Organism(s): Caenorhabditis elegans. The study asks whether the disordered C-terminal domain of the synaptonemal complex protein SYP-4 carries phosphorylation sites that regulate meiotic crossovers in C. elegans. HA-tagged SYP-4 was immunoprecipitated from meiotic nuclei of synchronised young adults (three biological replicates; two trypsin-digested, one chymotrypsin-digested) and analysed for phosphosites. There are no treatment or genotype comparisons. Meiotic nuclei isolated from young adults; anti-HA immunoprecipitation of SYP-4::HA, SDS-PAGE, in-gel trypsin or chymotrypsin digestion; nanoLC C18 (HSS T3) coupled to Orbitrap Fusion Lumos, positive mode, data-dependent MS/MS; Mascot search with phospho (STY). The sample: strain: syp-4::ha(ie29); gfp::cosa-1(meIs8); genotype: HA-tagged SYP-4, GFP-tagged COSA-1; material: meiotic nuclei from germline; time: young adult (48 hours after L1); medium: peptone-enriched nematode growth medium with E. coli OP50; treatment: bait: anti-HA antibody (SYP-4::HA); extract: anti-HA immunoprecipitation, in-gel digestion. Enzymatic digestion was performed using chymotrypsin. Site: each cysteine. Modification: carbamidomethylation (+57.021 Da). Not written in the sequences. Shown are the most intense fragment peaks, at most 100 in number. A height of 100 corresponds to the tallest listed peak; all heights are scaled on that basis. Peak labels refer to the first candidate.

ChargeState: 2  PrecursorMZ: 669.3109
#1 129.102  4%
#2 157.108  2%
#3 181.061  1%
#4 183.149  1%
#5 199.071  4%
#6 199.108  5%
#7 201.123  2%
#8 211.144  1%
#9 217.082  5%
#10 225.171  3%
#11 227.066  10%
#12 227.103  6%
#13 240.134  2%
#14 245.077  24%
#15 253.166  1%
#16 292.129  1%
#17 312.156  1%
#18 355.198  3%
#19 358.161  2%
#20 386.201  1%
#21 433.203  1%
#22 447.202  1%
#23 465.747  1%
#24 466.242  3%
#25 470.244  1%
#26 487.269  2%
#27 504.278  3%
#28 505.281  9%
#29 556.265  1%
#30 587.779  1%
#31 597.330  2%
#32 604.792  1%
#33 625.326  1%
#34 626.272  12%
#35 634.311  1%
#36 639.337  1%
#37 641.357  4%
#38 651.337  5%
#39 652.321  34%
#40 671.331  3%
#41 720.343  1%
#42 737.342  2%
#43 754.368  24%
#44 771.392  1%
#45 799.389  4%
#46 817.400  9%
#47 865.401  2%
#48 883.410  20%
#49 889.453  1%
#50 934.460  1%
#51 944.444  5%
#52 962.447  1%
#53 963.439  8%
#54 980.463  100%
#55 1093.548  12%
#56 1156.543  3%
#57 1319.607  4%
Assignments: y3 +RQY = 466.24 | y4 +C = 626.27 | y5 +K = 754.37 | y6 +E = 883.41 | y7 +P = 980.46 | y8 +L = 1093.55 | y9^2+ +D = 604.79 | b2 +ED = 245.08 | b3 +L = 358.16 | b9 = 1156.54 | y2-H2O = 292.13 | y5-NH3 = 737.34 | y6-H2O = 865.40 | y6-H2O^2+ = 433.20 | y7-H2O = 962.45 | y7-NH3 = 963.44 | b2-H2O = 227.07 | a2 = 217.08 | int LP-CO = 183.15 | int PE-CO = 199.11 | int LP = 211.14 | int PE = 227.10 | int PEK = 355.20 | int PEKCR = 671.33 | int PEKCRQ = 799.39
Rank 1: EDLPEKCRQY
Probability correct: 0.99
Runners-up: none found
Modified residues: only the fixed ones
Theoretical neutral mass: 1336.6082 Da
Error: -0.7 ppm
Intensity explained: 70%
Protein match: Adenylosuccinate synthetase (adss-1, P91134)
Protein's organism: Caenorhabditis elegans
Neutral mass: 1336.607 Da
Order not shown by the fragments: R8-Q9